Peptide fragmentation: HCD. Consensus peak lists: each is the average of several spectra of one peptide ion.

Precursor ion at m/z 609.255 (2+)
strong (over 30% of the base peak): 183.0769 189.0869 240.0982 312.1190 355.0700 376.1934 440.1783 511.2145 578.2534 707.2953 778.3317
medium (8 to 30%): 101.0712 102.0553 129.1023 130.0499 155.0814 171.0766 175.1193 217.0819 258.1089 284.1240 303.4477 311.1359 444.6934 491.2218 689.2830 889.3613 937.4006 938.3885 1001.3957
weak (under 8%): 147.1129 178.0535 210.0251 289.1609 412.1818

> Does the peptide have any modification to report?
Yes. On the peptide: cyclisation to pyroglutamate on Q1.

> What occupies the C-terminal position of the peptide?
Arginine, symbol R.

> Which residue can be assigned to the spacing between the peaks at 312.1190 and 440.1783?
Spacing 128.0593 -> glutamine (Q), residue mass 128.0586.

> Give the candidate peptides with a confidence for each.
{"Q[Gln->pyro-Glu]AEQAESDSNR": "99%"}

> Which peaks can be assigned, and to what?
y(1) at 175.1193 | y(2) at 289.1609 | y(3) at 376.1934 | y(4) at 491.2218 | y(5) at 578.2534 | y(6) at 707.2953 | y(7) at 778.3317 | b(2) at 183.0769 | b(3) at 312.1190 | b(4) at 440.1783 | b(5) at 511.2145 | y(6)-H2O at 689.2830 | y(8)-NH3 at 889.3613 | y(8)-H2O^2+ at 444.6934 | a(2) at 155.0814 | a(3) at 284.1240 | a(4) at 412.1818 | internal ES-CO at 189.0869 | internal ES at 217.0819 | internal EQ-H2O at 240.0982 | internal EQ at 258.1089 | immonium Q at 101.0712 | immonium E at 102.0553

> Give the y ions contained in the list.
y1, y2, y3, y4, y5, y6 and y7.

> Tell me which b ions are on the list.
b2, b3, b4 and b5.